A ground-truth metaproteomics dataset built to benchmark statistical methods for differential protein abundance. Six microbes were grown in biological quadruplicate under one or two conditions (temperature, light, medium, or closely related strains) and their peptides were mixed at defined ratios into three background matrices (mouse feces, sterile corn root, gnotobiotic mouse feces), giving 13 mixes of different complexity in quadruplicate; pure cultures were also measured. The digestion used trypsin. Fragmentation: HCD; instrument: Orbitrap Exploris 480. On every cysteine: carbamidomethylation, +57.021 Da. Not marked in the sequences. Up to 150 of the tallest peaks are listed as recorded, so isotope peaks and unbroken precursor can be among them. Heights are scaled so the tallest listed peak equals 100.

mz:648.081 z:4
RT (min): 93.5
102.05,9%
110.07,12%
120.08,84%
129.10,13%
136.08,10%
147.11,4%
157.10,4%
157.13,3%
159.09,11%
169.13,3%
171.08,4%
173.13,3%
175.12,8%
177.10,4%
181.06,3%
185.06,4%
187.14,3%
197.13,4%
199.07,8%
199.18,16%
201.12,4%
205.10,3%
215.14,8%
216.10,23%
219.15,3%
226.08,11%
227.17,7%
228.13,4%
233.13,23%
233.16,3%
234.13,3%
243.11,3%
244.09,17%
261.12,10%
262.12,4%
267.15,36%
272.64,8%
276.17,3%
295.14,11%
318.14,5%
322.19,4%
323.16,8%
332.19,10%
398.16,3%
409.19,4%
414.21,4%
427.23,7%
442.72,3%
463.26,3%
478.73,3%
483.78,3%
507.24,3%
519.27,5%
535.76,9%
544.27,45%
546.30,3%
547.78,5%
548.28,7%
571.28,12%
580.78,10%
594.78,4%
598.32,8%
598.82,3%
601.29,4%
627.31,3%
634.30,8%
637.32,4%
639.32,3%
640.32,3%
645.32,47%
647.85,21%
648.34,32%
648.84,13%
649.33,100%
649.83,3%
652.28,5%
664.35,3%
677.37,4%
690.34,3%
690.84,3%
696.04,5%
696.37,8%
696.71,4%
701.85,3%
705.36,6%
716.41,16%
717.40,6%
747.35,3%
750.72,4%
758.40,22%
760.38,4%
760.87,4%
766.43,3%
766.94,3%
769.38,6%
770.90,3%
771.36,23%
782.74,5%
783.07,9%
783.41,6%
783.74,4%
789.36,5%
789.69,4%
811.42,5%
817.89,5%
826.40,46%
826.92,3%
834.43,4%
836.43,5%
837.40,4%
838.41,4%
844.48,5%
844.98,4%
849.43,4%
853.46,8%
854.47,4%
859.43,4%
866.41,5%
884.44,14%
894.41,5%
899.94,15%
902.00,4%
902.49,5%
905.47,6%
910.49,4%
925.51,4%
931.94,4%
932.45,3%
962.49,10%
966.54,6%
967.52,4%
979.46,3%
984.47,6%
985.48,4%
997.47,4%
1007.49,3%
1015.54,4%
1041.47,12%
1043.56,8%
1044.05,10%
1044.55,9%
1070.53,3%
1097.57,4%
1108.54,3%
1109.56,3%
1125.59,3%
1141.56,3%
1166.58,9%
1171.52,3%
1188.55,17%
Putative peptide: NEPYGPEDGVTHTLILHGLSNGLR
Reliability: fairly high, 90%
Other candidates: n/a
Molecular formula: C113H177N33O37; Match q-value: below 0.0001; Order not fixed by the main ion series: N1-E2, P3-Y4, G5-E7, G9-V10, T11-I15, G18-L19, S20-L23
Fragment annotation: 175.12 (y1); 546.30 (y5); 716.41 (y7); 853.46 (y8); 427.23 (y8²⁺); 966.54 (y9); 483.78 (y9²⁺); 766.43 (y14²⁺); 844.48 (y16²⁺); 902.00 (y17²⁺); 1043.56 (y20²⁺); 696.04 (y20³⁺); 782.74 (y22³⁺); 244.09 (b2); 836.43 (y8-NH3); 226.08 (b2-H2O); 216.10 (a2); 102.05 (Imm-E); 110.07 (Imm-H); 136.08 (Imm-Y); 696.37 (y20³⁺ iso1); 696.71 (y20³⁺ iso2); 717.40 (y7 iso1); 766.94 (y14²⁺ iso1); 783.07 (y22³⁺ iso1); 783.41 (y22³⁺ iso2); 783.74 (y22³⁺ iso3); 844.98 (y16²⁺ iso1); 854.47 (y8 iso1); 902.49 (y17²⁺ iso1)